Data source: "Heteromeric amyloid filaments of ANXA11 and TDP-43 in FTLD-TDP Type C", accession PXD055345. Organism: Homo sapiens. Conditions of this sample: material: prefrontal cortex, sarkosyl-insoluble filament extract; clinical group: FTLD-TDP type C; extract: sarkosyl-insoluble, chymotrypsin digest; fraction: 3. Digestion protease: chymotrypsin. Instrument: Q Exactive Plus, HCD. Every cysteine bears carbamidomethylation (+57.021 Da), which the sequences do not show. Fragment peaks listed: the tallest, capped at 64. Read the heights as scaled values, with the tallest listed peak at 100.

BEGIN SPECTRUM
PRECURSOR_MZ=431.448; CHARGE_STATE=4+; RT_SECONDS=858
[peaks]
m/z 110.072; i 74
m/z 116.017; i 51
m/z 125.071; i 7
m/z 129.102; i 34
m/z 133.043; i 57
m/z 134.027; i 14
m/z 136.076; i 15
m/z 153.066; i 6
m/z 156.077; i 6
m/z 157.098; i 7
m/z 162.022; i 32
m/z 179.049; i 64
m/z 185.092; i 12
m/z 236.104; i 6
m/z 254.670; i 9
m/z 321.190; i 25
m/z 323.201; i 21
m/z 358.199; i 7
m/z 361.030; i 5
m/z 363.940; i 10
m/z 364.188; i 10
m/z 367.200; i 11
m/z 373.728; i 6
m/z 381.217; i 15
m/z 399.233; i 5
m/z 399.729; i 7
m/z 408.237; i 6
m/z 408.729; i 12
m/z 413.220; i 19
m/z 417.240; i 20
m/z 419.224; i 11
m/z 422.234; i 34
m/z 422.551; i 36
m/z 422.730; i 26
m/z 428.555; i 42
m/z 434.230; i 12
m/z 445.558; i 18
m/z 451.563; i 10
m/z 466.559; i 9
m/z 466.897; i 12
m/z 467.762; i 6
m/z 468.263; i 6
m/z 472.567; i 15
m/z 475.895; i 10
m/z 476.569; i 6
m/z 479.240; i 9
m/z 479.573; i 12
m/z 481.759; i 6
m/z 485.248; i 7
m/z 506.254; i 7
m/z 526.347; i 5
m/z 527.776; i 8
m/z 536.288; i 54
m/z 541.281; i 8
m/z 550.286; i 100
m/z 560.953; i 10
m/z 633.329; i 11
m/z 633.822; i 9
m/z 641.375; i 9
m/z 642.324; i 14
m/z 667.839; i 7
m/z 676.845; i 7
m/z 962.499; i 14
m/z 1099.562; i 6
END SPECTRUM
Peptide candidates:
1. VRAKADSAYHPSCTC - probable
Chemical formula: C70H111N23O24S2; Calculated mass: 1721.7614 Da; Intensity explained: 43%; Cleavages seen: 6 of 14; Source protein: Choline dehydrogenase, mitochondrial (CHDH, Q8NE62); Position in protein: 502-516; Protein's organism: Homo sapiens
Fragment ions:
- immonium H, 110.072
- immonium C(cam), 133.043
- immonium Y, 136.076
- y1, 179.049
- b5-H2O 2+, 254.670
- b6 2+, 321.190
- b10 3+, 367.200
- b12 3+, 428.555
- b9 2+, 481.759
- b5, 526.347
- b10-H2O 2+, 541.281
- b10 2+, 550.286
- b12-H2O 2+, 633.329
- b12-NH3 2+, 633.822
- b6, 641.375
- b12 2+, 642.324
- b9, 962.499
- b10, 1099.562